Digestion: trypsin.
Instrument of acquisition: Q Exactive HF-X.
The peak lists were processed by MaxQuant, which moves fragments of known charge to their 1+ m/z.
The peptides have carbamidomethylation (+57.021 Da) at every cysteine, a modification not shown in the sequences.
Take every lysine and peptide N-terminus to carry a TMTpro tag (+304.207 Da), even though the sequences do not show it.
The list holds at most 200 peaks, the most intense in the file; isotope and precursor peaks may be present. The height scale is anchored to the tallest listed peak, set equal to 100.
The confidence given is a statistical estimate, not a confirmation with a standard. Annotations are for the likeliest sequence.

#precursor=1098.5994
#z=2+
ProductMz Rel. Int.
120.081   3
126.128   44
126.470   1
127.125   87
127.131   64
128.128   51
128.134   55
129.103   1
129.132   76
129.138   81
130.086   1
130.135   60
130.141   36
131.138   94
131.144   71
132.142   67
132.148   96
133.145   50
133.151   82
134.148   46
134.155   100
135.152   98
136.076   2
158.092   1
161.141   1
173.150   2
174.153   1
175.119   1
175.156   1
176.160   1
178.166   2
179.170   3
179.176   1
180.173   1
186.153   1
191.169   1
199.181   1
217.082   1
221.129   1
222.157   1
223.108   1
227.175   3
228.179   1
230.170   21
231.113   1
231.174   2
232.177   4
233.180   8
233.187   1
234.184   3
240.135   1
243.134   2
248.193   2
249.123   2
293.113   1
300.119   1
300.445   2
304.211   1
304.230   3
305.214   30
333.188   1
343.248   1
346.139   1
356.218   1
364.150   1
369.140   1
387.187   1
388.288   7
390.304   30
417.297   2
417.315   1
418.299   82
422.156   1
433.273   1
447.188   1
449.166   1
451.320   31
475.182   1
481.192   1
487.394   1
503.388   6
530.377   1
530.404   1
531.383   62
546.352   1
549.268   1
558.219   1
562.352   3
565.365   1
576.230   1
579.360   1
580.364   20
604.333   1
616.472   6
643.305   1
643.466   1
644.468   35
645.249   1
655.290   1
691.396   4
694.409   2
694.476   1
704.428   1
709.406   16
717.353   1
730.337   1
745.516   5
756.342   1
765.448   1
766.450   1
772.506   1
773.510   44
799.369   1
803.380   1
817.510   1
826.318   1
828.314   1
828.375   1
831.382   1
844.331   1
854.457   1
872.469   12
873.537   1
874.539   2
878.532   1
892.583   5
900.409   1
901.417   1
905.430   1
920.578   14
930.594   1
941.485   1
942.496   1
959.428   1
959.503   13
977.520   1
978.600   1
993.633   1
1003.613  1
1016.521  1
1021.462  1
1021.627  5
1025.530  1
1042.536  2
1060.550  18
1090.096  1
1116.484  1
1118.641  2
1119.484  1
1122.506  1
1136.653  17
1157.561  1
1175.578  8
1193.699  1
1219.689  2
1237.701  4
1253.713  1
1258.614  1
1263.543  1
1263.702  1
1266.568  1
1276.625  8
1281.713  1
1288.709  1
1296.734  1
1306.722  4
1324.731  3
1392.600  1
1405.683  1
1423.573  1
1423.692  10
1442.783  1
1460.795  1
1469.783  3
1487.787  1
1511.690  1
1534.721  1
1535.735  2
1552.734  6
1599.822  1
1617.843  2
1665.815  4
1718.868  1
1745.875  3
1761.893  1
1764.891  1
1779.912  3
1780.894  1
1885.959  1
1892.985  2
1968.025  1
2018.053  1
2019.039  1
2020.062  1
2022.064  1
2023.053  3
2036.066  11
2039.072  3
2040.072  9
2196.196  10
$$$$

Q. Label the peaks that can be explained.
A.
y1 +K: 451.320
y2 +E: 580.364
y3 +E: 709.406
y4 +Y: 872.469
y5 +S: 959.503
y6 +T: 1060.550
y7 +D: 1175.578
y8 +T: 1276.625
y9 +F: 1423.692
y10 +E: 1552.734
y11 +L: 1665.815
b1 +L: 418.299
b2 +L: 531.383
b3 +L: 644.468
b4 +E: 773.510
b5 +F: 920.578
b6 +T: 1021.627
b7 +D: 1136.653
b8 +T: 1237.701
b9 +S: 1324.731
b10 +Y: 1487.787
b12 +EE: 1745.875
y2-H2O: 562.352
y3-H2O: 691.396
y4-H2O: 854.457
y5-H2O: 941.485
y6-H2O: 1042.536
y7-H2O: 1157.561
y8-H2O: 1258.614
y9-H2O: 1405.683
y10-H2O: 1534.721
y12-NH3: 1761.893
b6-H2O: 1003.613
b7-H2O: 1118.641
b8-H2O: 1219.689
b9-H2O: 1306.722
b10-H2O: 1469.783
a1: 390.304
a2: 503.388
a3: 616.472
a4: 745.516
a5: 892.583
a6: 993.633
a9: 1296.734
parent-NH3 2+: 1090.096
parent: 2196.196
int. LL-CO: 199.181
int. TD: 217.082
int. FT-CO: 221.129
int. LL: 227.175
int. FT-H2O: 231.113
int. LE: 243.134
int. FT: 249.123
int. YE: 293.113
int. FTD-H2O: 346.139
int. LLE: 356.218
int. FTD: 364.150
int. YEE: 422.156
int. TSYE: 481.192
F immonium: 120.081
Y immonium: 136.076
intact tag: 305.214
tag reporter: 126.128
tag reporter: 127.125
tag reporter: 127.131
tag reporter: 128.128
tag reporter: 128.134
tag reporter: 129.132
tag reporter: 129.138
tag reporter: 130.135
tag reporter: 130.141
tag reporter: 131.138
tag reporter: 131.144
tag reporter: 132.142
tag reporter: 132.148
tag reporter: 133.145
tag reporter: 133.151
tag reporter: 134.148
tag reporter: 134.155
tag reporter: 135.152
int. LL M+1: 228.179

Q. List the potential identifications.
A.
1. LLLEFTDTSYEEK (99%)

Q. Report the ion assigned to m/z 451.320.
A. m/z 451.320 represents y1, namely the last residue (K), charge 1+.